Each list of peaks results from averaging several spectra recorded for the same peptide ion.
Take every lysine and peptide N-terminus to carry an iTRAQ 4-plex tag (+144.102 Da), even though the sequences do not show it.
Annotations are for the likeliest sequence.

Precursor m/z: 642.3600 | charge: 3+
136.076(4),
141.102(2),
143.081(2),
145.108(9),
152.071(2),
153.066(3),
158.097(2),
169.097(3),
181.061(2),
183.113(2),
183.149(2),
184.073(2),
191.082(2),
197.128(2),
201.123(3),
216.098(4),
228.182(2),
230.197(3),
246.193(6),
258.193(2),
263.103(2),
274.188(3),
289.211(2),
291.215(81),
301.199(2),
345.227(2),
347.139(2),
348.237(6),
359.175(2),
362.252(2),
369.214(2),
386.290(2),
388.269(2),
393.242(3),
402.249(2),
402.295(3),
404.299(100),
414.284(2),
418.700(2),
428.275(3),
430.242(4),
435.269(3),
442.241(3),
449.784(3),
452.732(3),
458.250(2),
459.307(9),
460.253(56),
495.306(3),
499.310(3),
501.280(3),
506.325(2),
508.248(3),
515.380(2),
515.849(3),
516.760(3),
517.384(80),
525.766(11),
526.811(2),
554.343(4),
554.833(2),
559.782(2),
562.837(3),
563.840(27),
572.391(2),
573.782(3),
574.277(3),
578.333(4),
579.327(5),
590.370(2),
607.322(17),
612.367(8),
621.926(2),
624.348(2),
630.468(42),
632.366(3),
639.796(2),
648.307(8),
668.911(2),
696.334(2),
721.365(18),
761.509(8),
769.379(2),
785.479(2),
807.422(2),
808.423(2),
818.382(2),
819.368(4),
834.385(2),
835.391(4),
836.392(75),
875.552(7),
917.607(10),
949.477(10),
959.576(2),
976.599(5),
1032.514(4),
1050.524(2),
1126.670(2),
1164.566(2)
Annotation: 291.215 is y(1)+ +K, 404.299 is y(2)+ +L, 517.384 is y(3)+ +L, 630.468 is y(4)+ +L, 761.509 is y(5)+ +M, 875.552 is y(6)+ +N, 976.599 is y(7)+ +T, 258.193 is b(1)+ +L, 345.227 is b(2)+ +S, 460.253 is b(3)+ +D, 607.322 is b(4)+ +F, 721.365 is b(5)+ +N, 836.392 is b(6)+ +D, 949.477 is b(7)+ +I, 1050.524 is b(8)+ +T, 1164.566 is b(9)+ +N, 274.188 is y(1)-NH3+, 386.290 is y(2)-H2O+, 959.576 is y(7)-NH3+, 442.241 is b(3)-H2O+, 818.382 is b(6)-H2O+, 819.368 is b(6)-NH3+, 1032.514 is b(8)-H2O+, 230.197 is a(1)+, 579.327 is a(4)+, 216.098 is internal TN, 263.103 is internal DF, 347.139 is internal TNM, 359.175 is internal NML, 145.108 is tag ion
Assignment: LSDFNDITNMLLLK
Confidence in the match: 0.99
Alternative assignments: none found
PTMs: only the fixed ones
Chemical formula: C81[13C]6H145N19[15N]2O25S
Matched intensity: 71%
Bond coverage: 13 of 13
Order taken from the database: none

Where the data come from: The sample was sourced from Plasmodium falciparum. Ion dissociation was performed by HCD.